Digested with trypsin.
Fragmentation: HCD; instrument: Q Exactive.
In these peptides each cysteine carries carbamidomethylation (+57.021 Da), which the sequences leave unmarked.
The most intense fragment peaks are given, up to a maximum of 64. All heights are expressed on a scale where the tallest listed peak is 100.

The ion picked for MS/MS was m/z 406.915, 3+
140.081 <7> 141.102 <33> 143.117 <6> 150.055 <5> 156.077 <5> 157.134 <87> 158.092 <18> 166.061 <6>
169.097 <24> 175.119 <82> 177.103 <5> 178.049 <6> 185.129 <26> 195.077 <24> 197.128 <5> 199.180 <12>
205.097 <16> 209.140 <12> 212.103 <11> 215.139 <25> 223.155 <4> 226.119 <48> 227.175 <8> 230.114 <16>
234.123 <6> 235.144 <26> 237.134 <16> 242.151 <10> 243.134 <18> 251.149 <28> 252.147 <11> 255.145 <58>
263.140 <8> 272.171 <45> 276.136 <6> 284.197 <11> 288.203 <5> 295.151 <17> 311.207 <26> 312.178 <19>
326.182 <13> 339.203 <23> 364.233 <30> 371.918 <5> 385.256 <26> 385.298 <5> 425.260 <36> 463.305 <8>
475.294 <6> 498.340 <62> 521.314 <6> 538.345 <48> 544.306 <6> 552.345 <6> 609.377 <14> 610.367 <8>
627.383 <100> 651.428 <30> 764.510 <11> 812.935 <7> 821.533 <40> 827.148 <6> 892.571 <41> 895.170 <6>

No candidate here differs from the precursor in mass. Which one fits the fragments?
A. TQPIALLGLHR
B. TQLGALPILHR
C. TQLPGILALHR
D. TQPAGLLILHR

Answer: D
Matching b and y ions: 5 for A, 5 for B, 6 for C and 9 for D.

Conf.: 99%
Fragment annotation:
mz,ion
158.092,y1-NH3
175.119,y1
212.103,b2-H2O
226.119,internal PAG
230.114,b2
242.151,internal AGL
284.197,internal GLL
295.151,y2-NH3
312.178,y2
339.203,internal PAGL
364.233,internal ILH
425.260,y3
521.314,y4-NH3
538.345,y4
651.428,y5
764.510,y6
821.533,y7
892.571,y8